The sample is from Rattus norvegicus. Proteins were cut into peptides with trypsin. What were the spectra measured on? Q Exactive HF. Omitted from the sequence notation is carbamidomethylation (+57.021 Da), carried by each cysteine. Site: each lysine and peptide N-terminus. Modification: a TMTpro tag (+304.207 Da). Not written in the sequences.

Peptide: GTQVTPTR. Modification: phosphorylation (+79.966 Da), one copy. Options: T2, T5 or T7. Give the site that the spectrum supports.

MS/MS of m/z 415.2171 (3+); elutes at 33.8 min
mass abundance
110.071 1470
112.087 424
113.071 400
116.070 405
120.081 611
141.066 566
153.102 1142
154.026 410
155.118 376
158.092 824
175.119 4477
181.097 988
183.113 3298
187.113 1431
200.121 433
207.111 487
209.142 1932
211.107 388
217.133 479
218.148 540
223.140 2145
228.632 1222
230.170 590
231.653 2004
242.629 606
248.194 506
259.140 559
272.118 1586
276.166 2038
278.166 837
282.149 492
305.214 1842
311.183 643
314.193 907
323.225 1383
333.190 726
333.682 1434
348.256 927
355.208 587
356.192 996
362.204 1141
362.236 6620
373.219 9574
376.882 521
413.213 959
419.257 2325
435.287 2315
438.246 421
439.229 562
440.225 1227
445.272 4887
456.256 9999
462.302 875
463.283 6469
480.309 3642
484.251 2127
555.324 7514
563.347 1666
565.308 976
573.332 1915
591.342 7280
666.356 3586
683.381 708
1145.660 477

The site is T5, and the peptide is written GTQVT[+79.9663]PTR. A fit to y3++ at 187.113, y2 at 276.166 and y3 at 373.219 is obtained with T5 and not with T7. T5 fits b2 at 463.283 and b3 at 591.342; the alternative, T2, fails to.

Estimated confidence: secure
Peak identities: {"y4-H3PO4": 456.256, "y3": 373.219, "y5-H3PO4": 555.324, "b3": 591.342, "b1": 362.236, "b2": 463.283, "b2-H2O": 445.272, "y1": 175.119, "a2": 435.287, "y2": 276.166, "b3-H2O": 573.332, "intact tag": 305.214, "a3": 563.347, "y3++": 187.113, "y4-H3PO4++": 228.632, "y3-NH3": 356.192, "y5-H3PO4++": 278.166, "y1-NH3": 158.092, "y6-H3PO4": 683.381, "y3-H2O": 355.208, "y2-NH3": 259.140, "R-NH3 immonium": 112.087}